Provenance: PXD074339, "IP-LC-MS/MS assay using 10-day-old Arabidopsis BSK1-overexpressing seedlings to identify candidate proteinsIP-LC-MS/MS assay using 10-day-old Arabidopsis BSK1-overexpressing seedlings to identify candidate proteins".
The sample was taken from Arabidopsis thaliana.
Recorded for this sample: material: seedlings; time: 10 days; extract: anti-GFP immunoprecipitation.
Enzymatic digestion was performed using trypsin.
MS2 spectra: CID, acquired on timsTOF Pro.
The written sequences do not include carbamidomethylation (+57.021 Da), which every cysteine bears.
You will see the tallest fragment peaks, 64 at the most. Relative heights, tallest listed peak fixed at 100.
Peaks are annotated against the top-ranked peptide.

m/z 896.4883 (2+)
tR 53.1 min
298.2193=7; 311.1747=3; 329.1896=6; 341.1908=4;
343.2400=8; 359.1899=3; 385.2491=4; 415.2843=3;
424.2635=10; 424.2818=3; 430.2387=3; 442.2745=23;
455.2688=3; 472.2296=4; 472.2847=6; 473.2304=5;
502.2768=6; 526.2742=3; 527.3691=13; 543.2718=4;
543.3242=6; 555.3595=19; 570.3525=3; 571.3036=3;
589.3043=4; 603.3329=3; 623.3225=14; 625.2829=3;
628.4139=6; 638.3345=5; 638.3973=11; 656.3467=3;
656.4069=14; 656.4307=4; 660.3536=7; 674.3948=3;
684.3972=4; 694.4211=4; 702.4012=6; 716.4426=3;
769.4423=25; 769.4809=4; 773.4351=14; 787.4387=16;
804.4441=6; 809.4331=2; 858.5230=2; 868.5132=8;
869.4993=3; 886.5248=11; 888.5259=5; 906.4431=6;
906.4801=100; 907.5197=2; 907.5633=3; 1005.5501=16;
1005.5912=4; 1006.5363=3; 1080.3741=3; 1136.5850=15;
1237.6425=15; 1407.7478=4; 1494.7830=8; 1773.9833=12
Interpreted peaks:
623.3225: y5
809.4331: y7
906.4801: y8
1005.5501: y9
1136.5850: y10
1237.6425: y11
1407.7478: y13
1494.7830: y14
804.4441: y15^2+
298.2193: b3
385.2491: b4
442.2745: b5
555.3595: b6
656.4069: b7
886.5248: b9
424.2635: b5-18
638.3973: b7-18
769.4423: b8-18
868.5132: b9-18
628.4139: a7
858.5230: a9
Peptide call: AIISGLTMVPSVGDIYR
Reliability: 0.99
Chemical formula: C80H134N20O24S
Precursor mass error: +1.1 ppm
Measured neutral mass: 1790.962 Da
Order not shown by the fragments: A1-I2, S11-V12, G13-R17